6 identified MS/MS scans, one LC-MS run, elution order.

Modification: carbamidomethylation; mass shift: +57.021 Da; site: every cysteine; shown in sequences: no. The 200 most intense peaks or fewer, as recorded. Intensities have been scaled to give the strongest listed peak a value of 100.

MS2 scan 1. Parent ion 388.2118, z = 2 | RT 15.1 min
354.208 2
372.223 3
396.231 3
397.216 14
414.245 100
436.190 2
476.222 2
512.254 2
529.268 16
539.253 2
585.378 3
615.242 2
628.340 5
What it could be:
1. VFDPAAR - strong, 85%
Calculated mass: 774.4024 Da; Matched intensity: 85%
Peak annotations: y4-NH3 at 397.216, y4 at 414.245, b5-H2O at 512.254, y5 at 529.268

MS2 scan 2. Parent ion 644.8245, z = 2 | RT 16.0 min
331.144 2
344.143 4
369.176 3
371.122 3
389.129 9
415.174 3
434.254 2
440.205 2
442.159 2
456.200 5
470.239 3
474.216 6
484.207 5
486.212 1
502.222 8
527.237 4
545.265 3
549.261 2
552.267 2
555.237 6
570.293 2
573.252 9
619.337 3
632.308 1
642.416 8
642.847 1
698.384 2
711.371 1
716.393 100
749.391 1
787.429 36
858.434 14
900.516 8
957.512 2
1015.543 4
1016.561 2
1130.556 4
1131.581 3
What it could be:
1. SADDLAPGQSVTK - very strong, 99%
Calculated mass: 1287.6307 Da; Matched intensity: 75%; Protein: TRASH domain-containing protein (P43SY_000639, A0AAD5QCA2)
Peak annotations: int(DDL) at 344.143, b4-H2O at 371.122, b4 at 389.129, y4 at 434.254, a5 at 474.216, b5-H2O at 484.207, b5 at 502.222, b6-H2O at 555.237, b6 at 573.252, y6 at 619.337, y7-H2O at 698.384, y7 at 716.393, y8 at 787.429, y9 at 900.516, y10 at 1015.543, y11 at 1130.556

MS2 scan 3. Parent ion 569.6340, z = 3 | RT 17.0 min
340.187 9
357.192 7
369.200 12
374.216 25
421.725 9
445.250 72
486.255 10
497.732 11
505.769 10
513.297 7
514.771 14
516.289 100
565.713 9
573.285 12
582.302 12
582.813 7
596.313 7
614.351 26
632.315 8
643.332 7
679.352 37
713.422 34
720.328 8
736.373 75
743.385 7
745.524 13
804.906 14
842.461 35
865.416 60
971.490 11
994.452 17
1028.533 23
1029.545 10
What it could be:
1. VGKDLTVEEGYAAAQR - very strong, 99%
Calculated mass: 1705.8635 Da; Matched intensity: 79%; Protein: Endoribonuclease L-PSP/chorismate mutase-like domain-containing protein (P43SY_007886, A0AAD5QB15)
Peak annotations: y3-NH3 at 357.192, y3 at 374.216, y4 at 445.250, b9 2+ at 486.255, y9 2+ at 497.732, b5 at 513.297, b10 2+ at 514.771, y5 at 516.289, b6 at 614.351, y6 at 679.352, b7 at 713.422, y7 at 736.373, b8 at 842.461, y8 at 865.416, y9 at 994.452, b10 at 1028.533, b10 iso1 at 1029.545

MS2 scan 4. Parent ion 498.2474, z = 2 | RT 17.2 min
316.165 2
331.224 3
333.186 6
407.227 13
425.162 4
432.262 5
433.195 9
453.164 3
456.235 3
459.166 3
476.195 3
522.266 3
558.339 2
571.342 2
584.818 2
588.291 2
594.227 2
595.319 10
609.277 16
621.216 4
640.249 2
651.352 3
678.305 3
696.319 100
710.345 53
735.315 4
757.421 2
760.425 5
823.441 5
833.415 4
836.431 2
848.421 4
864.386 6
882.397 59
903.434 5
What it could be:
1. IWSSDYPK - very strong, 99%
Calculated mass: 994.4760 Da; Matched intensity: 51%; Protein: Alpha-amylase (Poli38472_009036, A0A8K1CJT6)
Peak annotations: y3 at 407.227, y6-H2O at 678.305, y6 at 696.319, y7-H2O at 864.386, y7 at 882.397

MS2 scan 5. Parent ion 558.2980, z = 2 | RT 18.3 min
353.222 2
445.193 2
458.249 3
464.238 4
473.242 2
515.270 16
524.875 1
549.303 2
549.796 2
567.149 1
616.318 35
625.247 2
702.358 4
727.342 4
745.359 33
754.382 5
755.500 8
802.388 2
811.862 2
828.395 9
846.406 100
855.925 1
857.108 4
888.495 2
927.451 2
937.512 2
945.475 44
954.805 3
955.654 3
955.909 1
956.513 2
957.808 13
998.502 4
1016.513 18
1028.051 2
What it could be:
1. VAVTETGWPR - very strong, 99%
Calculated mass: 1114.5771 Da; Matched intensity: 80%; Protein: glucan endo-1,3-beta-D-glucosidase (P43SY_009662, A0AAD5LAH7)
Peak annotations: y3 at 458.249, y8-H2O 2+ at 464.238, y8 2+ at 473.242, y4 at 515.270, y5 at 616.318, y6-H2O at 727.342, y6 at 745.359, y7-H2O at 828.395, y7 at 846.406, y8 at 945.475, y9-H2O at 998.502, y9 at 1016.513

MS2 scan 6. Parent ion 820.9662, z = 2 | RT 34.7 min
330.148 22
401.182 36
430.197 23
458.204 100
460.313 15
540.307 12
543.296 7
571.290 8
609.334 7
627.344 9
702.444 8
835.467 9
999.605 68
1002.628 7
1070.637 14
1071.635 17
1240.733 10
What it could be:
1. (-17.03)-QAFAGLAPTVLESLLK - strong, 90%
Calculated mass: 1639.9185 Da; Matched intensity: 85%; Protein: S1/P1 nuclease (P43SY_002586, A0AAD5LTQ2)
Peak annotations: b3 at 330.148, b4 at 401.182, b5 at 458.204, y4 at 460.313, int(PTVLE) at 540.307, a6 at 543.296, b6 at 571.290, y6 at 702.444, y9 at 999.605, y10 at 1070.637, y10 iso1 at 1071.635, y12 at 1240.733

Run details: Sample from Pythium sp. PV So7. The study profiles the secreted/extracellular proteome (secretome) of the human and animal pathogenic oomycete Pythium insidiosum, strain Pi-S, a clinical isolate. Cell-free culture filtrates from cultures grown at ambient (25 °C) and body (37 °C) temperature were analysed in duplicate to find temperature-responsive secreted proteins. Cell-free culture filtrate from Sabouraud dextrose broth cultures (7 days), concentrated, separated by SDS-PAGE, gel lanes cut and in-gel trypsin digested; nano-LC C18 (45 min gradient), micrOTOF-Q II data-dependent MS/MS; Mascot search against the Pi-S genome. The sample: strain: Pi-S; material: cell-free culture filtrate; medium: Sabouraud dextrose broth; time: 7 days; treatment: 25 °C (ambient temperature). Cleaved with trypsin. The mass spectrometer was Bruker Daltonics micrOTOF series.